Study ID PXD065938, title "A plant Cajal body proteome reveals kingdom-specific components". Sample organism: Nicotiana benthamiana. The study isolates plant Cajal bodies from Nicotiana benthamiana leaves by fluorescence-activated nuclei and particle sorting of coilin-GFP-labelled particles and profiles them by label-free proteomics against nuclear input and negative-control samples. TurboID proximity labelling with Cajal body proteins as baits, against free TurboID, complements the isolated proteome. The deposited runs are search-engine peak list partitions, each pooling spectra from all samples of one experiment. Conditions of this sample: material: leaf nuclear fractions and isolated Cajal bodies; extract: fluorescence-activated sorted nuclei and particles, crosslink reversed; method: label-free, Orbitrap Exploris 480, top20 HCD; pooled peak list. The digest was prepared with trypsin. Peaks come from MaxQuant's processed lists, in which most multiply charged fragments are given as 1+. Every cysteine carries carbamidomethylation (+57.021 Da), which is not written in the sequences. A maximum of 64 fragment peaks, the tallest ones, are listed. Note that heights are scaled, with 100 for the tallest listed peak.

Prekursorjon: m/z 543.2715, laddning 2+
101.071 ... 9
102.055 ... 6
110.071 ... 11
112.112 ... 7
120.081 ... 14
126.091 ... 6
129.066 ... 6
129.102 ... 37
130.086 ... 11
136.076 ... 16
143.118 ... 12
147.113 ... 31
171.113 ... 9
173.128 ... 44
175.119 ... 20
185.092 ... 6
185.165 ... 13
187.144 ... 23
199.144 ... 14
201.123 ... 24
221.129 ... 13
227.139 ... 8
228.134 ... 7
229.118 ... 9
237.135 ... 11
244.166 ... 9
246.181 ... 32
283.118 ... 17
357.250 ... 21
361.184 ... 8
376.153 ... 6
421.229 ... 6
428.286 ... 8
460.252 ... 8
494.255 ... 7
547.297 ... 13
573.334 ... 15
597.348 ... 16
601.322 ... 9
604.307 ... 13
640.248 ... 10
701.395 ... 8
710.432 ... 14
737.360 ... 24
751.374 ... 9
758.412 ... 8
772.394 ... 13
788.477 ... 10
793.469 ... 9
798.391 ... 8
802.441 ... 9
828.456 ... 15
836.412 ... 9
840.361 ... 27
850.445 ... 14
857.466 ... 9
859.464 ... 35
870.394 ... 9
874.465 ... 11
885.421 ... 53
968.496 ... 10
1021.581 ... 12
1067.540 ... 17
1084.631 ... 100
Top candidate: SLSGHGWDVK
Confidence: 99%
Modified residues: none
Error: -1.6 ppm
Matched intensity: 29%
Bond coverage: 5 of 9
Peak annotations: 885.421 (y8), 173.128 (a2), 129.102 (y1-H2O), 246.181 (y2), 147.113 (y1), 840.361 (b8), 201.123 (b2), 604.307 (y5), 130.086 (y1-NH3), 110.071 (imm H), 798.391 (y7)